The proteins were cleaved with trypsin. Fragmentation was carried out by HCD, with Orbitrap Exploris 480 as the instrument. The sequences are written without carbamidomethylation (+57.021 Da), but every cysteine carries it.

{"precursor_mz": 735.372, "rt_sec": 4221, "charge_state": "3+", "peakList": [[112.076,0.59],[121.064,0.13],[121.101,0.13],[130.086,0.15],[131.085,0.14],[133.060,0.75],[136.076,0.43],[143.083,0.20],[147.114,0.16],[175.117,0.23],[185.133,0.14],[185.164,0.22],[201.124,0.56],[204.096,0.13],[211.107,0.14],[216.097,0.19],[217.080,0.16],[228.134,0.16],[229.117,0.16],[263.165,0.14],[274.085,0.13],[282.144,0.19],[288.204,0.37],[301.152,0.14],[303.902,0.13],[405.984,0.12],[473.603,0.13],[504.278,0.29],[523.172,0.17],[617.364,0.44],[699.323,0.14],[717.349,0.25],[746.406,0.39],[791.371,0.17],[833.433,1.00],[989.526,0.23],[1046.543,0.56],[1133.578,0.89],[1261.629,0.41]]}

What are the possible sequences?
1. EVATNSELVQSGK[Formyl]SEISELR [fairly confident, 90%]

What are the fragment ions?
  175.117 y1
  288.204 y2
  504.278 y4
  617.364 y5
  746.406 y6
  833.433 y7
  989.526 y8
  1046.543 y9
  1133.578 y10
  1261.629 y11
  229.117 b2
  211.107 b2-H2O
  282.144 b3-H2O
  201.124 a2
  216.097 internal TN
  217.080 internal SE
  228.134 internal VQ
  301.152 internal SGK[Formyl]

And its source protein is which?
Keratin, type I cytoskeletal 14 (KRT14, P02533), residues 316 to 335; number of other genes with the same peptide: 1.

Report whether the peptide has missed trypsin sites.
Zero missed sites.

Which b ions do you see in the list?
b2.